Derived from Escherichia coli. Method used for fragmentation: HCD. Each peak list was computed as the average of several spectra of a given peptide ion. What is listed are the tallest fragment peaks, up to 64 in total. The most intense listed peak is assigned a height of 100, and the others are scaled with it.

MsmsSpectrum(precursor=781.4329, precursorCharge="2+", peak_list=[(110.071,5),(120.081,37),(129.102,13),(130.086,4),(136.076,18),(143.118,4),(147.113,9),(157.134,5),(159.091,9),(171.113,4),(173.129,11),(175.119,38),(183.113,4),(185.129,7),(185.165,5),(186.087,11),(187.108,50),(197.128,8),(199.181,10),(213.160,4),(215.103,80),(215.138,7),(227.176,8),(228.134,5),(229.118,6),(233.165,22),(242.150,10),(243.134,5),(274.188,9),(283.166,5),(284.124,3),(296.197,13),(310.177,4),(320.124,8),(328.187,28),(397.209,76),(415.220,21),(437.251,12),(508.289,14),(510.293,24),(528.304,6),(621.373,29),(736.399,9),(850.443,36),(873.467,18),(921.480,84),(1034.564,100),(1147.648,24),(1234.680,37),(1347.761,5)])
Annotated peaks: y1+ +R 175.119 | y2+ +V 274.188 | y3+ +Y 437.251 | y4+ +A 508.289 | y5+ +I 621.373 | y6+ +D 736.399 | y7+ +N 850.443 | y8+ +A 921.480 | y9+ +I 1034.564 | y10+ +I 1147.648 | y11+ +S 1234.680 | y12+ +L 1347.761 | b2+ +DV 215.103 | b3+ +L 328.187 | b4+ +S 415.220 | b5+ +I 528.304 | b3-H2O+ 310.177 | b4-H2O+ 397.209 | b5-H2O+ 510.293 | a2+ 187.108 | int IA-CO 157.134 | int IA 185.129 | int VL-CO 185.165 | int AN 186.087 | int II-CO 199.181 | int VL 213.160 | int II 227.176 | int DI 229.118 | imm Y 136.076
Best candidate: DVLSIIANDIAYVR
Est. probability: 0.99
Close rivals: none
Share of listed intensity explained: 79%
Protein: Uncharacterized protein YihM (yihM, P32134)
Order not fixed by the main ion series: D1-V2